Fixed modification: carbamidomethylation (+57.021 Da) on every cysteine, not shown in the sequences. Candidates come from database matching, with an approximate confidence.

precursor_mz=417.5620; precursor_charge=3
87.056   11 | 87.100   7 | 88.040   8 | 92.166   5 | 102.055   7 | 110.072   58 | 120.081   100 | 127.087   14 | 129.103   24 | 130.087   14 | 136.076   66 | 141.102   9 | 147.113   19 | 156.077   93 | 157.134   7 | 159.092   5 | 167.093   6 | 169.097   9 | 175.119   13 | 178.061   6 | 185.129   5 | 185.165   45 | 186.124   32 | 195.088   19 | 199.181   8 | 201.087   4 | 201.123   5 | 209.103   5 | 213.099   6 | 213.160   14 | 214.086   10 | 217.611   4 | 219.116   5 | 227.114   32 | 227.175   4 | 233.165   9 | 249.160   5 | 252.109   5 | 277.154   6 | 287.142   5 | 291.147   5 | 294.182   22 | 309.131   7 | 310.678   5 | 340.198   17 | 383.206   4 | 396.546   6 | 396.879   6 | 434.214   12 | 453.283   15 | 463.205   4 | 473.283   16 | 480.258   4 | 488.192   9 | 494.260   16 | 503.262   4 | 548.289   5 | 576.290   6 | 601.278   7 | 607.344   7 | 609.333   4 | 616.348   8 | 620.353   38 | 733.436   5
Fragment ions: y1 +H at 156.077, y2 +A at 227.114, y3 +L at 340.198, y4 +I at 453.283, y5 +Y at 616.348, y2-H2O at 209.103, a1 at 87.056, a2 at 186.124, internal GHN at 309.131, imm. H at 110.072, imm. Y at 136.076
Top hit: NVGHNIYILAH, probability 99%
Modified residues: none; Cleavages seen: 5 of 10; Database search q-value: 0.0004; Precursor neutral mass: 1249.664 Da; Termini: one end was not made by the enzyme; Order taken from the database: N1-I6

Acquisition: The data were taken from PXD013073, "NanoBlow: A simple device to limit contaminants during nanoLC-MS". Sample source (organism): Mus musculus. Experimental condition: material: brain tryptic digest; dose: 100 ng peptide injected. Digestion: trypsin. These are HCD spectra acquired on Q Exactive.